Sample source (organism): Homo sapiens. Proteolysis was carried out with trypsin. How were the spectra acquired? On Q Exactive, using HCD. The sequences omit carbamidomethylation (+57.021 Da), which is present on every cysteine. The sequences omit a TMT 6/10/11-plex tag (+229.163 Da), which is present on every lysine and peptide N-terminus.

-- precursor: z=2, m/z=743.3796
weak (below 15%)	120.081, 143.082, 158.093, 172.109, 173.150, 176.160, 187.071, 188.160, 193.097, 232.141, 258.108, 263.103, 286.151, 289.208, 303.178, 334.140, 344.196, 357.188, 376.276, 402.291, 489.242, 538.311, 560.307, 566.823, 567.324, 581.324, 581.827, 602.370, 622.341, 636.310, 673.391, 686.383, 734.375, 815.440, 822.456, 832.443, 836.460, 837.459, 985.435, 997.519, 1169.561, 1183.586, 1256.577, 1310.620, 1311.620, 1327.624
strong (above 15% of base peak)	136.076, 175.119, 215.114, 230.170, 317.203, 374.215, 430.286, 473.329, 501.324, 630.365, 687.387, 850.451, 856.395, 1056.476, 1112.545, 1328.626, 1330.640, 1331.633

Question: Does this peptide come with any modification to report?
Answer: No modifications to list.

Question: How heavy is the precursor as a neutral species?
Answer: 1484.745 Da, obtained as 2 × (m/z − 1.00728).

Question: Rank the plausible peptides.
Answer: SLAEGYFDAAGR (confidence 99%)

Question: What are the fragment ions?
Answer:
120.081 immonium F
136.076 immonium Y
143.082 internal AA
158.093 y(1)-NH3
175.119 y(1)
187.071 internal EG
215.114 y(2)-NH3
230.170 cleaved tag
232.141 y(2)
258.108 internal AEG
263.103 internal FD
286.151 y(3)-NH3
289.208 a(1)
303.178 y(3)
317.203 b(1)
334.140 internal FDA
357.188 y(4)-NH3
374.215 y(4)
402.291 a(2)
430.286 b(2)
473.329 a(3)
489.242 y(5)
501.324 b(3)
602.370 a(4)
630.365 b(4)
636.310 y(6)
687.387 b(5)
734.375 prec-H2O 2+
822.456 a(6)
832.443 b(6)-H2O
850.451 b(6)
856.395 y(8)
985.435 y(9)
997.519 b(7)
1056.476 y(10)
1112.545 b(8)
1169.561 y(11)
1183.586 b(9)